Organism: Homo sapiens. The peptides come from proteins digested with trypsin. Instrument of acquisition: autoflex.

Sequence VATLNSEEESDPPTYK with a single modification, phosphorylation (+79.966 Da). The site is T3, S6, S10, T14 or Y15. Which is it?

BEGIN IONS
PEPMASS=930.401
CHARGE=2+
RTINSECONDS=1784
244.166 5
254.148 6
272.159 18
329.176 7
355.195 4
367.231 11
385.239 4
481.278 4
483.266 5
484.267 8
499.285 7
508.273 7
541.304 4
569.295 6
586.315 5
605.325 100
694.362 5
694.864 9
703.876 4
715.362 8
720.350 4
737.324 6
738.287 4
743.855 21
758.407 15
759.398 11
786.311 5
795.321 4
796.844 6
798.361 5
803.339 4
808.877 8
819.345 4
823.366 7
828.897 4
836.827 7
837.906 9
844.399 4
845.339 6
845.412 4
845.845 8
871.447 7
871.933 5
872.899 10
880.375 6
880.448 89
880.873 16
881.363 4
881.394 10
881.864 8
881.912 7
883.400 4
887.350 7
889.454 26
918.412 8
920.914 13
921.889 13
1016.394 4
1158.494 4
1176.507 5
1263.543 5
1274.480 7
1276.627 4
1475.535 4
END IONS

On the basis of b7 at 715.362, y7 at 887.350 and y10 at 1274.480, the site that fits is S10, not S6. S10 fits y4 at 508.273, y5 at 605.325 and y6 at 720.350; the alternative, T14, fails to. ion(s): y4 at 508.273, y5 at 605.325 and y6 at 720.350 | fits: S10 | does not fit: Y15. Assigned site S10: VATLNSEEES[Phospho]DPPTYK.

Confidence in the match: very strong
Interpreted peaks:
  605.325 y5
  272.159 b3
  880.873 y15²⁺
  921.889 prec-NH3²⁺
  367.231 b4-H2O
  881.394 prec-H3PO4²⁺
  715.362 b7
  845.845 y14²⁺ iso1
  918.412 y8-H3PO4
  508.273 y4
  836.827 y14-NH3²⁺
  1274.480 y10
  887.350 y7
  499.285 b5
  569.295 b6-NH3
  845.339 y14²⁺
  254.148 b3-H2O
  1263.543 y11-H3PO4
  244.166 a3
  786.311 y13-NH3²⁺
  1176.507 y10-H3PO4
  586.315 b6
  1016.394 y8
  481.278 b5-H2O
  844.399 b8
  738.287 y12²⁺
  1475.535 y12
  385.239 b4
  720.350 y6